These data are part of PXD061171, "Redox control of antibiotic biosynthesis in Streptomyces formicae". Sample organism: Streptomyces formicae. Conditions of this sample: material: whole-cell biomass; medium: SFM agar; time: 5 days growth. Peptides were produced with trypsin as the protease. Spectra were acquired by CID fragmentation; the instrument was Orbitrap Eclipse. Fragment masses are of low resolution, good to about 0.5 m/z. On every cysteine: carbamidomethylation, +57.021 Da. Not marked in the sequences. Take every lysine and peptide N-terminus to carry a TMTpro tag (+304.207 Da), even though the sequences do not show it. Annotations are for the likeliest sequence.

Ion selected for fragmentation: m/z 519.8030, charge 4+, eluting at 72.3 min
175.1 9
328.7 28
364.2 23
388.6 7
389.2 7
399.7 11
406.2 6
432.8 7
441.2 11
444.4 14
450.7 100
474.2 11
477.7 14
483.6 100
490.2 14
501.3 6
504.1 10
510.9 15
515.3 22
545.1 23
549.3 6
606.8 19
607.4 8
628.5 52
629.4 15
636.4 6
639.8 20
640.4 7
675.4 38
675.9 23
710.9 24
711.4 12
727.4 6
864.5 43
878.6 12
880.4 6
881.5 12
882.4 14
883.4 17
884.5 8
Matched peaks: 175.1 -> y1 | 444.4 -> y4 | 515.3 -> y5 | 628.5 -> y6 | 864.5 -> y8 | 432.8 -> y8++ | 490.2 -> y9++ | 639.8 -> y12++ | 710.9 -> y14++ | 406.2 -> b1 | 328.7 -> b3++ | 399.7 -> b5++ | 549.3 -> b8++ | 606.8 -> b9++ | 483.6 -> b11+++ | 545.1 -> b13+++ | 501.3 -> b2-H2O | 364.2 -> b4++ or y7++ | 450.7 -> b10+++ or y13+++ | 675.4 -> y13++ or b10++ | 629.4 -> y6 13C
Possible peptides:
- TLHAAGIEDHVIAIVGR	secure
PTMs: only the fixed ones; Calculated monoisotopic mass: 2075.1812 Da; Intensity explained: 74%; Bond coverage: 9 of 16; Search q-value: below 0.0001; Organism: Streptomyces formicae; Residues whose order the peaks leave open: L2-H3, G6-E8, H10-V11, I14-G16